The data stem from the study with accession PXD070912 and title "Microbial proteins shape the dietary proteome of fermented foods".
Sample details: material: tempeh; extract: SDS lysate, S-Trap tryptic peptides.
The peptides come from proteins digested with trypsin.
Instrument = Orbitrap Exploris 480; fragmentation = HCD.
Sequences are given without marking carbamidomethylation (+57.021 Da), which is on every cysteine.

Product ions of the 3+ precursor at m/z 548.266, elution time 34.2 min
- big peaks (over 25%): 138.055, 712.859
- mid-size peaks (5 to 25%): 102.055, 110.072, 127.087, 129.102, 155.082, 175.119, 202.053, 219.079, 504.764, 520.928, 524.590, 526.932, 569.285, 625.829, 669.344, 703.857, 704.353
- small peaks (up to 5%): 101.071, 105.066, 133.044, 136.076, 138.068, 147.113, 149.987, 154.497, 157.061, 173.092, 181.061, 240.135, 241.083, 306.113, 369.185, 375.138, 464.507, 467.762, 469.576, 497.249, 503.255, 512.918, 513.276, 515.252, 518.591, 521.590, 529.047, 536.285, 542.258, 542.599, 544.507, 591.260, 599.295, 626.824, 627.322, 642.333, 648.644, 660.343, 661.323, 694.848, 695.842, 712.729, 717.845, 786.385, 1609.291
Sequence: AM(ox)SSIEGAKERYER
P(correct): 99%
Molecular formula: C67H111N21O25S; Calculated mass: 1641.7781 Da; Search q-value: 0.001
Peaks accounted for: 175.119 (y1) | 504.764 (y8^2+) | 569.285 (y9^2+) | 625.829 (y10^2+) | 669.344 (y11^2+) | 712.859 (y12^2+) | 786.385 (y13^2+) | 524.590 (y13^3+) | 219.079 (b2) | 306.113 (b3) | 660.343 (y11-H2O^2+) | 703.857 (y12-H2O^2+) | 704.353 (y12-NH3^2+) | 155.082 (b2-CH4SO) | 526.932 (p-CH4SO^3+) | 542.258 (p-H2O^3+) | 102.055 (imm. E) | 136.076 (imm. Y)